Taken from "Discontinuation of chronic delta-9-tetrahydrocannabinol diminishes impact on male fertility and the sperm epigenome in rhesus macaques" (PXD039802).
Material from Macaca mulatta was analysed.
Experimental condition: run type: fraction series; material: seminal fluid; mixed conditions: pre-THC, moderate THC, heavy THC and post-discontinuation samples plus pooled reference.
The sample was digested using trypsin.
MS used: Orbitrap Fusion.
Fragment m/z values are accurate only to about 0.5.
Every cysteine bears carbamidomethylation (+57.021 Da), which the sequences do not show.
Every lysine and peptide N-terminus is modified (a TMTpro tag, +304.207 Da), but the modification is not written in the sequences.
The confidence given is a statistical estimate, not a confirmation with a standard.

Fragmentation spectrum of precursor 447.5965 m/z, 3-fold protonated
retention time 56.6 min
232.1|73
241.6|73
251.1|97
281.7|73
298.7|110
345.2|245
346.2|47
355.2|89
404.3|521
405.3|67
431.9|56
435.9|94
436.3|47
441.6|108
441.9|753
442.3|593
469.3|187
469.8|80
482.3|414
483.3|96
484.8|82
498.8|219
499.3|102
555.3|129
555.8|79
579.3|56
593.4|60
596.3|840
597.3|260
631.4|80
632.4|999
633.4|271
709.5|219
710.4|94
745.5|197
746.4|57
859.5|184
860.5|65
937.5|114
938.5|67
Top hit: VPMINHLGR
Estimated confidence: secure
PTMs: only the fixed ones; Precursor error: -3.2 ppm; Matched intensity: 80%; Backbone bonds with an ion: 6 of 8; Source protein: Alpha-1-antitrypsin (LOC701220, A0A5F8ANV5); Protein positions: 243-251; Protein's organism: Macaca mulatta; Precursor neutral mass: 1339.768 Da
Peak assignments: 632.4 [b3], 596.3 [y5], 441.9 [precursor-H2O 3+], 404.3 [b1], 482.3 [y4], 633.4 [b3 isotope], 597.3 [y5 isotope], 345.2 [y3], 498.8 [b6 2+], 709.5 [y6], 745.5 [b4], 469.3 [y8 2+], 859.5 [b5], 555.3 [b7 2+], 937.5 [y8], 298.7 [y5 2+], 483.3 [y4 isotope], 710.4 [y6 isotope], 355.2 [y6 2+], 232.1 [y2], 241.6 [y4 2+], 405.3 [b1 isotope], 938.5 [y8 isotope], 860.5 [b5 isotope], 746.4 [b4 isotope], 579.3 [y5-NH3]